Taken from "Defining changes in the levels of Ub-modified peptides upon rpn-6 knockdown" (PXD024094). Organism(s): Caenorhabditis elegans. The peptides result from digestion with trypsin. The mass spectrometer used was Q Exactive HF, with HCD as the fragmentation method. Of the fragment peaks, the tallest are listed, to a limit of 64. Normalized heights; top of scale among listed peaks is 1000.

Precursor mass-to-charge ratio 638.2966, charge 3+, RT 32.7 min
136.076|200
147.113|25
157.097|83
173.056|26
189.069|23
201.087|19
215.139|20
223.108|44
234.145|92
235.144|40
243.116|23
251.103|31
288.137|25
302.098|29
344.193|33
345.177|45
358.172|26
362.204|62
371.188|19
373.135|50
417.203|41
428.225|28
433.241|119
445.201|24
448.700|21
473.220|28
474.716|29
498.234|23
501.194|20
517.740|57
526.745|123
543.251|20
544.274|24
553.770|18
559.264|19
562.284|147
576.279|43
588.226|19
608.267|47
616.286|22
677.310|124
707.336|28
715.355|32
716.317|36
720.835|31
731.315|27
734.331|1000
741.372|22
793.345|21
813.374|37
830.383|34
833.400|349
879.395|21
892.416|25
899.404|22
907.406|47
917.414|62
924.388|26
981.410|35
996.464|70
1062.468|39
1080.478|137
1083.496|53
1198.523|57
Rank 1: VGMGQK[+114.0429]DSYVGDEAQSK (99%)
Modified residues: a diglycine remnant of ubiquitin on K6
Calculated mass: 1911.8633 Da
Cleavages seen: 15 of 16
Measured neutral mass: 1911.868 Da
Annotated peaks: [(136.076, "immonium Y"), (147.113, "y1"), (157.097, "b2"), (173.056, "internal-GD"), (189.069, "internal-GM"), (201.087, "internal-EA"), (223.108, "internal-SY-CO"), (234.145, "y2"), (251.103, "internal-SY"), (288.137, "b3"), (302.098, "internal-GDE"), (344.193, "y3-H2O"), (345.177, "y3-NH3"), (358.172, "internal-K[+114.0429]D"), (362.204, "y3"), (373.135, "internal-GDEA"), (417.203, "y8(2+)"), (428.225, "internal-GQK[+114.0429]"), (433.241, "y4"), (445.201, "internal-K[+114.0429]DS"), (473.220, "b5"), (543.251, "internal-GQK[+114.0429]D"), (544.274, "y5-H2O"), (559.264, "internal-MGQK[+114.0429]"), (562.284, "y5"), (608.267, "internal-K[+114.0429]DSY"), (677.310, "y6"), (715.355, "b6"), (716.317, "y7-H2O"), (720.835, "y12(2+)"), (734.331, "y7"), (813.374, "y14(2+)"), (830.383, "b7"), (833.400, "y8"), (899.404, "b8-H2O"), (907.406, "y16(2+)"), (917.414, "b8"), (996.464, "y9"), (1062.468, "b9-H2O"), (1080.478, "b9"), (1083.496, "y10"), (1198.523, "y11")]